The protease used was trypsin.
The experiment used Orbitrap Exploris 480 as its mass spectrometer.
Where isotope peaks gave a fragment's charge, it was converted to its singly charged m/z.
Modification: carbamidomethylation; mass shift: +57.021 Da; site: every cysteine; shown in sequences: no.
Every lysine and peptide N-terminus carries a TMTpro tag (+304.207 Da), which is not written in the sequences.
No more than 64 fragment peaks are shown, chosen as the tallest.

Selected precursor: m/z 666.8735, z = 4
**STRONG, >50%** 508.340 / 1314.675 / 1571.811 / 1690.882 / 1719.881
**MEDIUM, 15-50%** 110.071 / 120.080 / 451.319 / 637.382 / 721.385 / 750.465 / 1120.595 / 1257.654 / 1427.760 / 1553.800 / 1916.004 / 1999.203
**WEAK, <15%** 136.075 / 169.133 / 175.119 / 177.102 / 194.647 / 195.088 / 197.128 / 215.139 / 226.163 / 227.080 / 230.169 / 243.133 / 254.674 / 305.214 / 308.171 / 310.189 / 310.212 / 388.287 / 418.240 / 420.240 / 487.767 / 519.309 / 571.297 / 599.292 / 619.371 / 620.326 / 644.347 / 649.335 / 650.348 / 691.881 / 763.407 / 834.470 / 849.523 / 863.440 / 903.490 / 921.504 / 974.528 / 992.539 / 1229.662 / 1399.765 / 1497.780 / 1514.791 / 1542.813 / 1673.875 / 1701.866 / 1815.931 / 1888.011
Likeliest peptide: DVMALSAQHGISGFPVLEGK (secure, 99%)
Modified residues: only the fixed ones | Molecular formula: C107[13C]14H196N26[15N]4O34S | Theoretical neutral mass: 2663.4602 Da | Precursor mass error: +1.8 ppm | Neutral mass: 2663.465 Da
Ion assignments: [(451.32, "y(1)"), (226.16, "y(1)++"), (508.34, "y(2)"), (254.67, "y(2)++"), (637.38, "y(3)"), (750.47, "y(4)"), (420.24, "b(1)"), (519.31, "b(2)"), (650.35, "b(3)"), (721.39, "b(4)"), (834.47, "b(5)"), (921.50, "b(6)"), (992.54, "b(7)"), (1120.60, "b(8)"), (1257.65, "b(9)"), (1314.68, "b(10)"), (1427.76, "b(11)"), (1514.79, "b(12)"), (1571.81, "b(13)"), (1815.93, "b(15)"), (619.37, "y(3)-H2O"), (310.19, "y(3)-H2O++"), (903.49, "b(6)-H2O"), (974.53, "b(7)-H2O"), (620.33, "b(9)-H2O++"), (1553.80, "b(13)-H2O"), (1701.87, "b(14)-NH3"), (1229.66, "a(9)"), (1399.77, "a(11)"), (169.13, "int. PV-CO"), (195.09, "int. HG"), (197.13, "int. PV"), (215.14, "int. LE-CO"), (243.13, "int. LE"), (308.17, "int. HGI"), (310.21, "int. PVL"), (110.07, "imm H"), (120.08, "imm F"), (305.21, "cleaved tag")]